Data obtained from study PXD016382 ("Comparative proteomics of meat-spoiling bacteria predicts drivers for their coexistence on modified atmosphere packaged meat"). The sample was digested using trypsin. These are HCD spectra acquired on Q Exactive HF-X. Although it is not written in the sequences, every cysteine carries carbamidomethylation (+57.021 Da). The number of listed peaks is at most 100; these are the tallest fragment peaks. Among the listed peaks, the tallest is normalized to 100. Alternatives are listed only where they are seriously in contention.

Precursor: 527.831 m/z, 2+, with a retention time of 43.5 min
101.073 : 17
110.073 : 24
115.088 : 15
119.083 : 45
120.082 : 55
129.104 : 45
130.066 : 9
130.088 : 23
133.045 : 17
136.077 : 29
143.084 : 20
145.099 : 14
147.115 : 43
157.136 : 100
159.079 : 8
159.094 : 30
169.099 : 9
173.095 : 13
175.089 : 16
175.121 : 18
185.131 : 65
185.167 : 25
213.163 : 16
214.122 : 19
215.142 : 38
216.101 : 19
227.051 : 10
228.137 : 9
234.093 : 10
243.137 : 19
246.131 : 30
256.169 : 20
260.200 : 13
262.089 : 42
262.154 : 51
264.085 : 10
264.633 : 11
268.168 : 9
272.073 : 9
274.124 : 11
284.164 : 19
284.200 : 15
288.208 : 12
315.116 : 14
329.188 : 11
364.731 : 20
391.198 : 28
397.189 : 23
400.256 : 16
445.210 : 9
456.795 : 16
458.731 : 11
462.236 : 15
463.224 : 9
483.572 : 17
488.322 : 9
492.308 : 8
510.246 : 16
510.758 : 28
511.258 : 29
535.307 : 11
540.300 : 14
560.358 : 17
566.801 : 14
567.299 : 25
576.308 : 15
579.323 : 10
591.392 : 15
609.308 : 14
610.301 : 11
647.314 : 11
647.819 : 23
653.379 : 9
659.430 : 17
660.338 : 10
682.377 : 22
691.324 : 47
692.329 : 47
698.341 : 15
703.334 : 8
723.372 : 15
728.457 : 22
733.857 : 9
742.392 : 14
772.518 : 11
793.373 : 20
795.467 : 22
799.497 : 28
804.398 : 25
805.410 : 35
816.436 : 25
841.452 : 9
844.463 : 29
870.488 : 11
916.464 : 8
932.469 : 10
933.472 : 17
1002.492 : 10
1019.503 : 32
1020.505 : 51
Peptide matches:
1. AALAHAFIIK - 99%
Explained intensity: 20% | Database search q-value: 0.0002 | From protein: ABC transporter ATP-binding protein (RAK27_02760, A0AAW9JVR1) | Protein positions: 458-467 | Taxon: Carnobacterium maltaromaticum | Precursor neutral mass: 1053.647 Da | Residues whose order the peaks leave open: none
Marked peaks: immonium H at 110.073, a2 at 115.088, immonium F at 120.082, y1-H2O at 129.104, y1-NH3 at 130.088, b2 at 143.084, y1 at 147.115, b3 at 256.169, y2 at 260.200, y6 2+ at 364.731, y8 2+ at 456.795, y9 2+ at 492.308, b6 at 535.307, y5 at 591.392, b7 at 682.377, y6 at 728.457, b8 at 795.467, y7 at 799.497
Another precursor seems to contribute: LATCLSQLYHESR (3+), giving y1 at 175.121, b2 at 185.131, y2 at 262.154, y3 at 391.198, y5 at 691.324, y7 at 932.469, y8 at 1019.503